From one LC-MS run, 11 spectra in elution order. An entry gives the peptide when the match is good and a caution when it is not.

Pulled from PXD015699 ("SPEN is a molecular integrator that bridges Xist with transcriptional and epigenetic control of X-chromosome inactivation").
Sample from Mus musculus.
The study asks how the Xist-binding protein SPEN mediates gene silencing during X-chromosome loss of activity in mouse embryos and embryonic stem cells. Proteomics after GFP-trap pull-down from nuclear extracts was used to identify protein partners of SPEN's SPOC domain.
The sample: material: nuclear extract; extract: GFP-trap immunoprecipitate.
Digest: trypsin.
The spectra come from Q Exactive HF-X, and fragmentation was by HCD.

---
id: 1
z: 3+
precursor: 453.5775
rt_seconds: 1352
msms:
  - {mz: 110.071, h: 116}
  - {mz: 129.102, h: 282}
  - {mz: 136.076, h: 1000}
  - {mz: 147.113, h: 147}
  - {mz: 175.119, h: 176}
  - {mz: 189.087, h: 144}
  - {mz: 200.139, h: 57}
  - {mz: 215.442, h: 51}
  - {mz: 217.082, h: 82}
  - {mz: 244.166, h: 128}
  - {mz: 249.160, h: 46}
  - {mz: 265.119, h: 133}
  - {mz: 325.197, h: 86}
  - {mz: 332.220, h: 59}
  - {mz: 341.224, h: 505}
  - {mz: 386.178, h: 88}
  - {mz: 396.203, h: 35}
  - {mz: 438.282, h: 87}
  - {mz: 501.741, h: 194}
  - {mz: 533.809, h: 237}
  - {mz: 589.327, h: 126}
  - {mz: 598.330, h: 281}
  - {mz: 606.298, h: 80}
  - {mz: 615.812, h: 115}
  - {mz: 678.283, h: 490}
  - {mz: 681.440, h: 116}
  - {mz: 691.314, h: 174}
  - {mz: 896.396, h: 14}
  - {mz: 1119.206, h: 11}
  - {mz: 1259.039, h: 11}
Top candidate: YENRDPARIPK (0.99)
Precursor neutral mass: 1357.711 Da
Fragment annotation:
129.102	y1-H2O
136.076	imm Y
147.113	y1
244.166	y2
265.119	a2
325.197	internal PAR
341.224	y6++
386.178	internal NRD
438.282	internal PARI
501.741	b8++
533.809	y9++
589.327	y10-H2O++
598.330	y10++
678.283	b5
681.440	y6

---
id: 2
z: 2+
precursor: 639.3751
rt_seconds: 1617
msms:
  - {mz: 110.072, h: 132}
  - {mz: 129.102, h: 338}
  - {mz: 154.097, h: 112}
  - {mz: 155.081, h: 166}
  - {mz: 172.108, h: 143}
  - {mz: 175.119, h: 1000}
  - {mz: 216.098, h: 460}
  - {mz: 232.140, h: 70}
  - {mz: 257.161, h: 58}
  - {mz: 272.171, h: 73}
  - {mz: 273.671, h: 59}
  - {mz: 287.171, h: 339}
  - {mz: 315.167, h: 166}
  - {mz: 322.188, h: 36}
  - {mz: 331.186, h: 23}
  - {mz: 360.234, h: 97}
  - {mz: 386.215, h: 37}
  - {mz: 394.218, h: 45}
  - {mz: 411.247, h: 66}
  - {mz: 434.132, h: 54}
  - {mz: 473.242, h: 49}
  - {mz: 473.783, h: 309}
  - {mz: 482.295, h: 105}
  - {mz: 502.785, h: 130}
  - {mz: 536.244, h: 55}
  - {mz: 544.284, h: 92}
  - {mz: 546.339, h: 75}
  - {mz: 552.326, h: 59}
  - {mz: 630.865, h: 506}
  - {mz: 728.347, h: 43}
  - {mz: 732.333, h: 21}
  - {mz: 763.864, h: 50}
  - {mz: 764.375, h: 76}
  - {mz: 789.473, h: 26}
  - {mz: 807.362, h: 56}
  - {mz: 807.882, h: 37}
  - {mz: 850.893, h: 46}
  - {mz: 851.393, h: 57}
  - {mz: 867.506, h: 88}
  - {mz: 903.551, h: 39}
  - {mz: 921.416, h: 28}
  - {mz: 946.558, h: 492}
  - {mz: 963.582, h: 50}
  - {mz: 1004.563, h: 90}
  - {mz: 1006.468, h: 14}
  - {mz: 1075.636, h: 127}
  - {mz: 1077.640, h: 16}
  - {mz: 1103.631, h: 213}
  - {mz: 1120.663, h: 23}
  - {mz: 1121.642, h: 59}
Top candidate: SAGVPSRVIHVR (0.90)
Precursor neutral mass: 1276.736 Da
Fragment annotation:
110.072	imm H
175.119	y1
216.098	b3
257.161	y2-NH3
287.171	a4
315.167	b4
394.218	y3-NH3
411.247	y3
473.783	y8-NH3++
482.295	y8++
502.785	b10++
630.865	precursor-NH3++
867.506	b9
946.558	y8-NH3
963.582	y8
1004.563	b10
1075.636	a11
1103.631	b11

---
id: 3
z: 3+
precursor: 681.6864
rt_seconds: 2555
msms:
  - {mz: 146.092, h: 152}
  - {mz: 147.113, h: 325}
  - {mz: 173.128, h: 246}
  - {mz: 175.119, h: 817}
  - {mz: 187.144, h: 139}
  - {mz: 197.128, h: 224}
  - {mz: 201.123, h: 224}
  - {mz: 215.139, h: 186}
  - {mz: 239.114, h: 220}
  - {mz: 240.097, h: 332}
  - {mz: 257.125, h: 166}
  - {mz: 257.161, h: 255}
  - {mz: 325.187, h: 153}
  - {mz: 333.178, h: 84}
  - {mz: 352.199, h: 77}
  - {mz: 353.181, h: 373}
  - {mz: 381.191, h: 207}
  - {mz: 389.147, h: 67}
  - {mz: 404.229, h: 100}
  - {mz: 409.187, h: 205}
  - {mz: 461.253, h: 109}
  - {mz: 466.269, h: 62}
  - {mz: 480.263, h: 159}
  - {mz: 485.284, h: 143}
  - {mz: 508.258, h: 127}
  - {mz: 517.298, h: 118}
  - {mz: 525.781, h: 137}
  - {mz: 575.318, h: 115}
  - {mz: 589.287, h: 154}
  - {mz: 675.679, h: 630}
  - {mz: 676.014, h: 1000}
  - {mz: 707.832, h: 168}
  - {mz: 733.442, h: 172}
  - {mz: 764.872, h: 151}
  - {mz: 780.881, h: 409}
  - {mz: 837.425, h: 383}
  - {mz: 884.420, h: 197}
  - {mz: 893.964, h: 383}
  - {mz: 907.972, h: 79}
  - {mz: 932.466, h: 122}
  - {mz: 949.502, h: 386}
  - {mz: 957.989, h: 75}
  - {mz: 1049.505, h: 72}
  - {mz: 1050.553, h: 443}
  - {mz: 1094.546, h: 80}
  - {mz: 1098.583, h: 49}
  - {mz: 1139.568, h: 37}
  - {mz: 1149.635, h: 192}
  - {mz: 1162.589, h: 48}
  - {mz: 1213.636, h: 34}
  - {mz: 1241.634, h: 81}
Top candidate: QQLLTERQNFHMEQLK (0.90)
Precursor neutral mass: 2042.037 Da
Fragment annotation:
147.113	y1
187.144	internal LT-CO
197.128	internal LT-H2O
215.139	internal LT
239.114	b2-H2O
240.097	b2-NH3
257.125	b2
352.199	b3-H2O
353.181	b3-NH3
389.147	internal MEQ
466.269	b4-NH3
517.298	y4
675.679	precursor-H2O+++
676.014	precursor-NH3+++
780.881	y12++
837.425	y13++
893.964	y14++
932.466	y7
957.989	y15++
1241.634	b10-NH3

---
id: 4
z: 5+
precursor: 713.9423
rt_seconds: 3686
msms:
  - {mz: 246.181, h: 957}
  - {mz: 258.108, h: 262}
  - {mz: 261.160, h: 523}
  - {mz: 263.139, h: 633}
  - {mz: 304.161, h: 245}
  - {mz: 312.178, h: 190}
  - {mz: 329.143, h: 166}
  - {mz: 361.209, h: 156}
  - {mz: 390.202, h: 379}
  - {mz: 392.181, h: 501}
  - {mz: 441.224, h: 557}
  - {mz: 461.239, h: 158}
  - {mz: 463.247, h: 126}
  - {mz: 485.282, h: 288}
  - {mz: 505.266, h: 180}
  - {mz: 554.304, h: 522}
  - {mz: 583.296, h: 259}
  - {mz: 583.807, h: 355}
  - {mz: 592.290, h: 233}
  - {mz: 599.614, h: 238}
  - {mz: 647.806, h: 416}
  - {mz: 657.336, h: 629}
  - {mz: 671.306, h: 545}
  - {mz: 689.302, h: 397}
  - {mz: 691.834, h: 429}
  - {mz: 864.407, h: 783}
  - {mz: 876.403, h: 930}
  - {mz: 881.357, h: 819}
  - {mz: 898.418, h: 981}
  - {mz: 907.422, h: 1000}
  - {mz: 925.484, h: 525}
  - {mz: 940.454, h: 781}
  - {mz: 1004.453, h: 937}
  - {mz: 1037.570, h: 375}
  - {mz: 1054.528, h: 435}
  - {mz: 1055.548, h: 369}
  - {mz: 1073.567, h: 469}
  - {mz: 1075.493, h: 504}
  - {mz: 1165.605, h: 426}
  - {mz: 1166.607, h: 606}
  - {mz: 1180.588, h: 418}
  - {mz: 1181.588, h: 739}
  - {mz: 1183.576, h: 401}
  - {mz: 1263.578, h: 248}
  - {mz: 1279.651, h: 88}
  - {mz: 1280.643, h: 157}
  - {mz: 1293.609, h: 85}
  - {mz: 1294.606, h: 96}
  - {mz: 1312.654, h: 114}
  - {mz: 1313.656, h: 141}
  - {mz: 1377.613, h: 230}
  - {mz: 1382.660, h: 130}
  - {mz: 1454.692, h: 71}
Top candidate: GFSWENRHNNVLSGQSLQEAQEEGNSILHER (0.90)
Precursor neutral mass: 3564.675 Da
Fragment annotation:
304.161	y2
329.143	internal QEA
441.224	y3
463.247	y8++
554.304	y4
592.290	y10++
647.806	y11-NH3++
671.306	b11++
691.834	y12++
898.418	b16-H2O++
907.422	b16++
925.484	y8
1054.528	y9
1183.576	y10
1293.609	y11-H2O
1294.606	y11-NH3
1382.660	y12
1454.692	b12
Further peaks fit a co-eluting peptide: IFEAFKLTDDVK, 2+, precursor 713.38. Ions: y2 246.181, b2 261.160, y3 361.209, b3 390.202, b4 461.239, y10 1165.605, b10 1180.588, b11 1279.651

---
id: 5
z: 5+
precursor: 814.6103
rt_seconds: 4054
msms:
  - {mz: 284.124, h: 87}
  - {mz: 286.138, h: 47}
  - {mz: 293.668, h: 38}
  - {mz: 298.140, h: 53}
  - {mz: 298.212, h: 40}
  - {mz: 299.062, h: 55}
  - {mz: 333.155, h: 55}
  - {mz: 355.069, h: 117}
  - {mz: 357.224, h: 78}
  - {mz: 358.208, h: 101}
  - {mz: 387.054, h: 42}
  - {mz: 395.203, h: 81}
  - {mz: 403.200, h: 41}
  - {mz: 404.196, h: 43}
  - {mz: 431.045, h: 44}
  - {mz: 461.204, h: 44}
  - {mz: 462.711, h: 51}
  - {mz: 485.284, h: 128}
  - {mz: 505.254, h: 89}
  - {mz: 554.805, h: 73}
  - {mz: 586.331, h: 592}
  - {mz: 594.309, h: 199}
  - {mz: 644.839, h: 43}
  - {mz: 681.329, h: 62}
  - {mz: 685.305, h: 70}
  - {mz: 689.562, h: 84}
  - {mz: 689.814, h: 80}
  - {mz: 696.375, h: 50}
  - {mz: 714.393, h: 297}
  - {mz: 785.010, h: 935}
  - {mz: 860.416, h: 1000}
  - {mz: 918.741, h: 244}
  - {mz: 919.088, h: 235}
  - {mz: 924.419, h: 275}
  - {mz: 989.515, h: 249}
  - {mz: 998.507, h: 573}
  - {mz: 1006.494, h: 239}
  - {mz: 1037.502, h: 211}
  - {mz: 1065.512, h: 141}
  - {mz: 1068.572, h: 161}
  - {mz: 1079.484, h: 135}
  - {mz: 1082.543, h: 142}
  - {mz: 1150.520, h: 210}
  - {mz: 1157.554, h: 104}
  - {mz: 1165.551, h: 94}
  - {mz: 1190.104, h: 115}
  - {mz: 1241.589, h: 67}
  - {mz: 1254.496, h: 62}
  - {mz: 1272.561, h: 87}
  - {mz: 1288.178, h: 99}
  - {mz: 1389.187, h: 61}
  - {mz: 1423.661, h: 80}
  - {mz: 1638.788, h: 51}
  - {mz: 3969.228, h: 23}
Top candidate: VNGSSHVENIQGAGGSPVSWEHFFHSLLLYHEHLRK (0.60)
Precursor neutral mass: 4068.015 Da
Fragment annotation:
462.711	b9++
681.329	b7
924.419	b9
1037.502	b10
1165.551	b11
1190.104	y18++
1288.178	y20++

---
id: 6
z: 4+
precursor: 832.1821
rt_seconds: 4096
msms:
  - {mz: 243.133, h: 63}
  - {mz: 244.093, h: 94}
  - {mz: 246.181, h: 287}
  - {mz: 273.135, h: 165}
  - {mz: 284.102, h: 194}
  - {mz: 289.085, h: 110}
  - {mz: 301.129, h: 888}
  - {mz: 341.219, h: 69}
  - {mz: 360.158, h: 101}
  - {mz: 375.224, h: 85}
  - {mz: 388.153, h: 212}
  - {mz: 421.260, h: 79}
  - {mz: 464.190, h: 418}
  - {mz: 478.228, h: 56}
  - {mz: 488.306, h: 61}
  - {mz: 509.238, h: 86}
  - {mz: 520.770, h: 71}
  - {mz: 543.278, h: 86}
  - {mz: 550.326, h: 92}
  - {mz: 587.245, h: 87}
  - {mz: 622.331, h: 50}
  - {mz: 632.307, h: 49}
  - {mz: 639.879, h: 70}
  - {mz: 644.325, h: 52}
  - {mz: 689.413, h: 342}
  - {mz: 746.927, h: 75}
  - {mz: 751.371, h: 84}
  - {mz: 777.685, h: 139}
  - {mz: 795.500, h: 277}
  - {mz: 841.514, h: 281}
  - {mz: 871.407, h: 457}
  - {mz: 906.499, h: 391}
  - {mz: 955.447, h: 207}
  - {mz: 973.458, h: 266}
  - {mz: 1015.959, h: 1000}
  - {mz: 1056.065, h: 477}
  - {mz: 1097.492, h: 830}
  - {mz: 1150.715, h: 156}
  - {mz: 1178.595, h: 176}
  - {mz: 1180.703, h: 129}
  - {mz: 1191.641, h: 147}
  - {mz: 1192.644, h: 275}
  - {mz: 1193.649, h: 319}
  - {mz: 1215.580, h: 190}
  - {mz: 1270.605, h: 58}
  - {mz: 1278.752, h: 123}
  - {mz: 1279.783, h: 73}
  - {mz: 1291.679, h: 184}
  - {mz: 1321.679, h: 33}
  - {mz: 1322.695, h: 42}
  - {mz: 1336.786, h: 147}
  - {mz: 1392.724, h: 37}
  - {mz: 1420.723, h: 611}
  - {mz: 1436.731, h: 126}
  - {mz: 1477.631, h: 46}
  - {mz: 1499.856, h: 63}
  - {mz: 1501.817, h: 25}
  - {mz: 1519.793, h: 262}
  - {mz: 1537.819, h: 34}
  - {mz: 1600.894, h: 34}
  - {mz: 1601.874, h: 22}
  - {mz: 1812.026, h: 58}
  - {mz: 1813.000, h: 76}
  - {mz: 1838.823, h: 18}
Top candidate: KDEGLTNGGTLEPAMPNTYGVEPLPQEVLKK (0.90)
Precursor neutral mass: 3324.699 Da
Fragment annotation:
421.260	y7++
478.228	b10-H2O++
543.278	b5
632.307	internal PNTYGV
644.325	b6
841.514	y7
906.499	y16++
955.447	b10-H2O
973.458	b10
1056.065	y19++
1180.703	y10
1215.580	b12
1336.786	y12
1499.856	y13
1600.894	y14

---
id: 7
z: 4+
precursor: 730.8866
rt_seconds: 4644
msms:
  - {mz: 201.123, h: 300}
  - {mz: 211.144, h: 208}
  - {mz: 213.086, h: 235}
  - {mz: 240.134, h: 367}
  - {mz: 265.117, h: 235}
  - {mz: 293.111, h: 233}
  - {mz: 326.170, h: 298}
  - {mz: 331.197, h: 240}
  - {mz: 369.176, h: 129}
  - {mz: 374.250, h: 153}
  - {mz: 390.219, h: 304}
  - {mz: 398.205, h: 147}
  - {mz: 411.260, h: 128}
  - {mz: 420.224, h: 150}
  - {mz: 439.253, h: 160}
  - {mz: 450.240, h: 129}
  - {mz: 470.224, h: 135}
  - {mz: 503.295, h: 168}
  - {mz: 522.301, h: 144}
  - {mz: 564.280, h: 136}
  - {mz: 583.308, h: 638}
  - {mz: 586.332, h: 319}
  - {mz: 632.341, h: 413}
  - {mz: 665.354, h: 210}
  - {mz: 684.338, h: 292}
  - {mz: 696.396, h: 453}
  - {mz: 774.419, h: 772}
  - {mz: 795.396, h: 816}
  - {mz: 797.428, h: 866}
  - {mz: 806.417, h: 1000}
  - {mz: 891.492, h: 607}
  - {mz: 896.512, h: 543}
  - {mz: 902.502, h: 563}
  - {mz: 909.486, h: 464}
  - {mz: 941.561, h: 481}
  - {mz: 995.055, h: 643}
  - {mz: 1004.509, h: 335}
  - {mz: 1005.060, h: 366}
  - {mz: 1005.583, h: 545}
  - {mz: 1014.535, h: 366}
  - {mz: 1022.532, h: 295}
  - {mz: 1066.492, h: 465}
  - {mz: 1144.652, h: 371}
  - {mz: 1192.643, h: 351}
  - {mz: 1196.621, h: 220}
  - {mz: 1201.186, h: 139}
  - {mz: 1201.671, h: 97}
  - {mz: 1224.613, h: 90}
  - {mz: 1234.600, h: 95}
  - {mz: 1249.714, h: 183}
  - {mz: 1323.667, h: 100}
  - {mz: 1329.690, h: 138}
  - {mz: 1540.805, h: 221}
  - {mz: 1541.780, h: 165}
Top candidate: KEPDILTVENGIAPNHGLTFPLNSCLK (0.99)
Precursor neutral mass: 2919.517 Da
Fragment annotation:
201.123	internal TV
211.144	internal PL
213.086	internal PD
240.134	b2-H2O
326.170	internal PDI
390.219	b7-H2O++
439.253	internal PDIL
450.240	y4
470.224	b4
564.280	y5
583.308	b5
665.354	y12++
696.396	b6
774.419	y7
797.428	b7
806.417	y15++
896.512	b8
1004.509	y9-H2O
1022.532	y9
1192.643	y11
1196.621	b11
1323.667	y25-NH3++
1329.690	y12
1540.805	y14

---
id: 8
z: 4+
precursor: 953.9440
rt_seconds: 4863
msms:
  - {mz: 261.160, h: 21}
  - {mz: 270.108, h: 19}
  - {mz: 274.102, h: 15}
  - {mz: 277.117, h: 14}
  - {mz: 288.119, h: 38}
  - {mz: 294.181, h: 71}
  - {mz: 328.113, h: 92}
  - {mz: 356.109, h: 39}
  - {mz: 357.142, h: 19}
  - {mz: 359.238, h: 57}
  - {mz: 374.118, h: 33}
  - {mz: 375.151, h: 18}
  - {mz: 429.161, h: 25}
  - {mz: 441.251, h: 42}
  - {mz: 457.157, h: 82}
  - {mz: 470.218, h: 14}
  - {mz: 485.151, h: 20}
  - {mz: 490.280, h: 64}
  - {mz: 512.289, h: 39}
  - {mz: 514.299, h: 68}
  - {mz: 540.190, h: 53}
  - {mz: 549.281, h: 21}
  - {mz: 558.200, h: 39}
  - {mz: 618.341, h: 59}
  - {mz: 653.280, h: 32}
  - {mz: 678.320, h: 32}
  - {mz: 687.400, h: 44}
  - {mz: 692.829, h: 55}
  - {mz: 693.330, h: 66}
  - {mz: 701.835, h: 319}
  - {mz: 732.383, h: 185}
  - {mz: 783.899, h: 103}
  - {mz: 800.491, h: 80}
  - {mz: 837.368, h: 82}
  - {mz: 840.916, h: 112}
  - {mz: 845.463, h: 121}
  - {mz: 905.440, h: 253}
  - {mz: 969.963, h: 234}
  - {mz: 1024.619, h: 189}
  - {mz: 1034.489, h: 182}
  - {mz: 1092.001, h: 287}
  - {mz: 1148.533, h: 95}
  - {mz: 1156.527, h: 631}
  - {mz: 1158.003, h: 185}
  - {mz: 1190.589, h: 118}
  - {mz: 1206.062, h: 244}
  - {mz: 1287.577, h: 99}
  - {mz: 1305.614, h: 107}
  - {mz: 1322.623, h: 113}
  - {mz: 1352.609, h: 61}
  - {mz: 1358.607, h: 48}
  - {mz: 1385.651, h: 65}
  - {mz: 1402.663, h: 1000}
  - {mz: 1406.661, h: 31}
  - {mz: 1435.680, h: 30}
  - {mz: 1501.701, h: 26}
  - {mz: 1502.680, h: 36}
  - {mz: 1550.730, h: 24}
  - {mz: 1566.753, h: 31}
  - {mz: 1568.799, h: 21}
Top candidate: RAFLQAILEHEEENEEEDEVPDDETLNQMIAR (0.99)
Precursor neutral mass: 3811.747 Da
Fragment annotation:
261.160	internal FL
328.113	internal PDD
356.109	internal EED-H2O
359.238	y3
374.118	internal EED
457.157	internal PDDE
490.280	y4
618.341	y5
687.400	b6
692.829	y12-H2O++
693.330	y12-NH3++
701.835	y12++
732.383	y6
783.899	b13++
800.491	b7
840.916	b14++
845.463	y7
905.440	b15++
969.963	b16++
1034.489	b17++
1092.001	b18++
1156.527	b19++
1190.589	y10
1206.062	b20++
1287.577	y11-H2O
1305.614	y11
1385.651	y12-NH3
1402.663	y12

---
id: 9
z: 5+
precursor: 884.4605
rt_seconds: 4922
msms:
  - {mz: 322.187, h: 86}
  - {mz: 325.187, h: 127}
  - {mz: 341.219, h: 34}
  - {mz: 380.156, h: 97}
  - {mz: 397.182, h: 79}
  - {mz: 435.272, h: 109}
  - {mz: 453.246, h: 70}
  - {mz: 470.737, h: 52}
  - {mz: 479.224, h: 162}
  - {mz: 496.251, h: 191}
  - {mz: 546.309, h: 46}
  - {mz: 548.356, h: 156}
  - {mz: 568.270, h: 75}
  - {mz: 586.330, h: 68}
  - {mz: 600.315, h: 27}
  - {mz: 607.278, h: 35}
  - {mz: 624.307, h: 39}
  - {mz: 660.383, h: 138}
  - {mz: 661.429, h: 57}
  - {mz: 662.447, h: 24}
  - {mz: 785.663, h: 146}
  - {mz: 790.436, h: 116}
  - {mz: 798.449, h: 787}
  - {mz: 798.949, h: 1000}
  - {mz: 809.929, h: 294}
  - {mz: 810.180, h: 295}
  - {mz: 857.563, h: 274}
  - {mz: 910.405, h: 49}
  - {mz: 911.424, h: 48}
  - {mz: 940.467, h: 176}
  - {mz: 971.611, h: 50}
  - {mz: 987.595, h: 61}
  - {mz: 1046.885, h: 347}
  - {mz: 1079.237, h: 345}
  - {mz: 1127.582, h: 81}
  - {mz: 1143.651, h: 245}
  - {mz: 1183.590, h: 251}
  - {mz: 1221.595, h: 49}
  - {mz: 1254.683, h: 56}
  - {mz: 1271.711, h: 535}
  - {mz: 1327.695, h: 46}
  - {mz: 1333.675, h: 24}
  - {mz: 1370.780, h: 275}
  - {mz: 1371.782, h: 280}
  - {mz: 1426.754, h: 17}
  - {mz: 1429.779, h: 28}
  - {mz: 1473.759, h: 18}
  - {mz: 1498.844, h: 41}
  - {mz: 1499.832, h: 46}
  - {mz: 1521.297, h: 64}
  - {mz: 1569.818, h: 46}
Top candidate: KYGGPPPGWVGSPPPSGSEVYIGRLPQDVYEHQLIPLFQR (0.60)
Precursor neutral mass: 4417.266 Da
Fragment annotation:
470.737	b9++
546.309	y4-NH3
600.315	b6
660.383	y5
940.467	b9
1046.885	y27+++
1079.237	y28+++
1183.590	b12
1426.754	y11-NH3
1521.297	y26++
Further peaks fit a co-eluting peptide: GNPQVQDGNPVILLFR, 2+, precursor 883.98. Ions: y2 322.187, b4 397.182, y3 435.272, b5 496.251, y4 548.356, b6 624.307, y7 857.563, b9 910.405, y8 971.611, y10 1143.651, y11 1271.711, y12 1370.780, y13 1498.844

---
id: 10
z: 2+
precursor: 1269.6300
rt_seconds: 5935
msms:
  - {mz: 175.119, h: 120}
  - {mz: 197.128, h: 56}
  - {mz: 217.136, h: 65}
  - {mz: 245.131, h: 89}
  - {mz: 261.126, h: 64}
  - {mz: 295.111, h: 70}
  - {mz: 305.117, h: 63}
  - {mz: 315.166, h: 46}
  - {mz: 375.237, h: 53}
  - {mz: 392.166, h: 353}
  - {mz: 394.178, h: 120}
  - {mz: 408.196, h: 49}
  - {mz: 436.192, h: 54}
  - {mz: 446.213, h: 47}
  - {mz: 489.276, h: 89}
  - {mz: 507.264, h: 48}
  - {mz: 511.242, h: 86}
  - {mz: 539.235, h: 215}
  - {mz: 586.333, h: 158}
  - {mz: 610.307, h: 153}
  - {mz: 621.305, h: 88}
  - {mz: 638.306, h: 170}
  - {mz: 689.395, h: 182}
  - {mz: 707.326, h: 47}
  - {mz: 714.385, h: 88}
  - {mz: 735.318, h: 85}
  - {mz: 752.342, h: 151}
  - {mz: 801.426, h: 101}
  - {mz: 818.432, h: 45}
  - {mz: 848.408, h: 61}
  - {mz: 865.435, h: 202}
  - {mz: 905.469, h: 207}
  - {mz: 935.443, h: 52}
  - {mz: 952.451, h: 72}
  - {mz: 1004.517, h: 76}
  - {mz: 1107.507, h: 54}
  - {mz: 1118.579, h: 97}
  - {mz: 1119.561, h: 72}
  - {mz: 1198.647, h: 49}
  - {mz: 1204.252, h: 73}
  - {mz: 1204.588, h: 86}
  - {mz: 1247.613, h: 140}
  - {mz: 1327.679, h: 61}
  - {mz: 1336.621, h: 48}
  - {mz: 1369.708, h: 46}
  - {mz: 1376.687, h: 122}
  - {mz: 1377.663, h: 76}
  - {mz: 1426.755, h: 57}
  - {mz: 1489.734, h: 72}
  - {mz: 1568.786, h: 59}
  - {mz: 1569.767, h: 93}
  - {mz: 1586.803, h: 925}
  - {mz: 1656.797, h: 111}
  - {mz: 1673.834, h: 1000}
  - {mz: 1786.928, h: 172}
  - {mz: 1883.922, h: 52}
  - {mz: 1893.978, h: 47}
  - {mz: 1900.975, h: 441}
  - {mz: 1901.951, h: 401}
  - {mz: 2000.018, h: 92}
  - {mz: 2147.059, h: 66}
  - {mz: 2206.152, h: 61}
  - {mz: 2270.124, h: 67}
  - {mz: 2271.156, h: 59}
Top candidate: MLM[Oxidation]FVNISPLEENVSESLNSLR (0.55) / M[Oxidation]LMFVNISPLEENVSESLNSLR (0.45)
Precursor neutral mass: 2537.245 Da
Fragment annotation for the leading candidate:
175.119	y1
217.136	a2
245.131	b2
261.126	internal LM[Oxidation]
295.111	internal M[Oxidation]F
315.166	internal NIS
375.237	y3
392.166	b3
394.178	internal M[Oxidation]FV
408.196	internal LM[Oxidation]F
489.276	y4
507.264	internal LM[Oxidation]FV
511.242	a4
539.235	b4
610.307	a5
638.306	b5
689.395	y6
735.318	b6-NH3
752.342	b6
801.426	y7-NH3
818.432	y7
848.408	b7-NH3
865.435	b7
905.469	y8
935.443	b8-NH3
952.451	b8
1004.517	y9
1118.579	y10
1247.613	y11
1376.687	y12
1489.734	y13
1568.786	y14-H2O
1569.767	y14-NH3
1586.803	y14
1656.797	y15-NH3
1673.834	y15
1786.928	y16
1883.922	y17-NH3
1900.975	y17
2000.018	y18
2147.059	y19

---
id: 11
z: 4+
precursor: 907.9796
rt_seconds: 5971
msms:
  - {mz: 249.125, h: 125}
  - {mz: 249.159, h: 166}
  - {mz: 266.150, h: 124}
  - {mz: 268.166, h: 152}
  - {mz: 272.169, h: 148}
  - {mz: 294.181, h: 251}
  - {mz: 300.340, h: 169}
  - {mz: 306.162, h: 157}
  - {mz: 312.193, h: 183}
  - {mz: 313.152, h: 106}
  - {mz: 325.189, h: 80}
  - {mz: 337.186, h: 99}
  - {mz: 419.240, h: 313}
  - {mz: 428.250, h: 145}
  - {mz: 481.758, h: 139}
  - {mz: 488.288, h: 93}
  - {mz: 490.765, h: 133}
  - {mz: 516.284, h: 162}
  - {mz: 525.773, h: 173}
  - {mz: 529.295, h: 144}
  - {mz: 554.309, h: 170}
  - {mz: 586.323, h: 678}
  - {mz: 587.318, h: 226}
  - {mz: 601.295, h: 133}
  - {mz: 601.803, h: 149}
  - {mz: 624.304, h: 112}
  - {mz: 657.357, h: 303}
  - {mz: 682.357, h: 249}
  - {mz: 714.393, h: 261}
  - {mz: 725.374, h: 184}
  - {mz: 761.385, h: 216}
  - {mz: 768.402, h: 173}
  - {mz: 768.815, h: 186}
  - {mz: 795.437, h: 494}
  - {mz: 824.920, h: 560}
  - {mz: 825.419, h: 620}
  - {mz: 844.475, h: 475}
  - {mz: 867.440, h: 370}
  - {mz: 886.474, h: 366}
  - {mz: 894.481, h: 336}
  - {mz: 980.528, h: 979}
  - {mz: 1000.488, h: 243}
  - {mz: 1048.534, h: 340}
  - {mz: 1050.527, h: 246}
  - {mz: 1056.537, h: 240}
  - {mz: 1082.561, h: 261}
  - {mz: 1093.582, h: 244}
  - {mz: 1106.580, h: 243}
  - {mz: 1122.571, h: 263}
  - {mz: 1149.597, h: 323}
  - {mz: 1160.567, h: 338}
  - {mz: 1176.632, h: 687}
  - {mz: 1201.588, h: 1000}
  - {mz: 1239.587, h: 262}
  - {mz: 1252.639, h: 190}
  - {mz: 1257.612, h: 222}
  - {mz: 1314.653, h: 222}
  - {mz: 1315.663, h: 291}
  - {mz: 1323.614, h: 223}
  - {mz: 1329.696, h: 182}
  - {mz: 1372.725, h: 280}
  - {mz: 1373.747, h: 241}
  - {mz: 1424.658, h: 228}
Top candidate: LRYSPYSIPVPVPDSSSLLATALPSMASAAGPLDGK (0.90)
Precursor neutral mass: 3627.889 Da
Fragment annotation:
268.166	internal GPL
294.181	internal PVP
481.758	b8-H2O++
490.765	b8++
529.295	y5
586.323	y6
601.295	y13++
657.357	y7
867.440	b7
886.474	y10
980.528	b8
1000.488	y11-NH3
1149.597	b22-NH3++
1176.632	b10
1201.588	y13
1314.653	y14
1315.663	y14 iso1
1372.725	y29-H2O++